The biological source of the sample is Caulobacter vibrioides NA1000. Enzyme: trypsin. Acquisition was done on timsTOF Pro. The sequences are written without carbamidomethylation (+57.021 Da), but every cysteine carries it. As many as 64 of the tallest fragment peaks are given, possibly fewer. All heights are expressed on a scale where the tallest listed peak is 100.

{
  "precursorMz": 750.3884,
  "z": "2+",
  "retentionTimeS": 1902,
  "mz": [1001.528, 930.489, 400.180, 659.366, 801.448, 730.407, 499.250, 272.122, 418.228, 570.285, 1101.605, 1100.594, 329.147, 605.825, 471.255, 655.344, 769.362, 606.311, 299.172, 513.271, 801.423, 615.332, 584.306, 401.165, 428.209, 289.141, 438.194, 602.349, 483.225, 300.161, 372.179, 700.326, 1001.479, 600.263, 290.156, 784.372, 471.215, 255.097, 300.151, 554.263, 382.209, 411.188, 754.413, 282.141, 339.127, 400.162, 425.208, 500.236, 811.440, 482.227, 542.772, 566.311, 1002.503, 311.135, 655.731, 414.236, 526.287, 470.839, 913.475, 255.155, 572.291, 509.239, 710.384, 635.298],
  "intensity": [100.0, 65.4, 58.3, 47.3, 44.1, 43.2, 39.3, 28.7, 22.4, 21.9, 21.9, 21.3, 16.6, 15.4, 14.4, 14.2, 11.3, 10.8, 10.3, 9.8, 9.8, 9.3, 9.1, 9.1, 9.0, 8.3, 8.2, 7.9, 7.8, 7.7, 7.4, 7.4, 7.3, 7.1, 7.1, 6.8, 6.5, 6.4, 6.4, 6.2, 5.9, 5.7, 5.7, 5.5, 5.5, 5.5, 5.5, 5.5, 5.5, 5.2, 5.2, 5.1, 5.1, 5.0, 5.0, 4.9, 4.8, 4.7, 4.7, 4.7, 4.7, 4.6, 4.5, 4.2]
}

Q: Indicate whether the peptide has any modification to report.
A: No reportable modification.

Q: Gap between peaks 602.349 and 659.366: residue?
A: The gap amounts to 57.017; the matching residue is glycine (G) at residue mass 57.021.

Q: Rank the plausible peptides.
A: AEAQVAEAAGALAEAK
Estimated confidence: 0.99

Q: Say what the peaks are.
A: 272.122 -> b3; 299.172 -> internal AQV; 311.135 -> internal EAQ-H2O; 329.147 -> internal EAQ; 400.180 -> b4; 418.228 -> y4; 428.209 -> internal EAQV; 471.255 -> a5; 482.227 -> b5-NH3; 499.250 -> b5; 570.285 -> b6; 602.349 -> y6; 605.825 -> y13-H2O++; 606.311 -> y13-NH3++; 659.366 -> y7; 730.407 -> y8; 801.448 -> y9; 913.475 -> y10-NH3; 930.489 -> y10; 1001.528 -> y11; 1100.594 -> y12; 1101.605 -> y12 M+1

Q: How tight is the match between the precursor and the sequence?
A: Since the calculated m/z is 750.3886, the error works out to -0.3 ppm.

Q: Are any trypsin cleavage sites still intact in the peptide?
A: Zero.

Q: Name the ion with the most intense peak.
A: The signal at m/z 1001.528 is annotated y11: the last 11 residues (AEAAGALAEAK), charge 1+.

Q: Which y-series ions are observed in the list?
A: y4, y6, y7, y8, y9, y10, y11 and y12.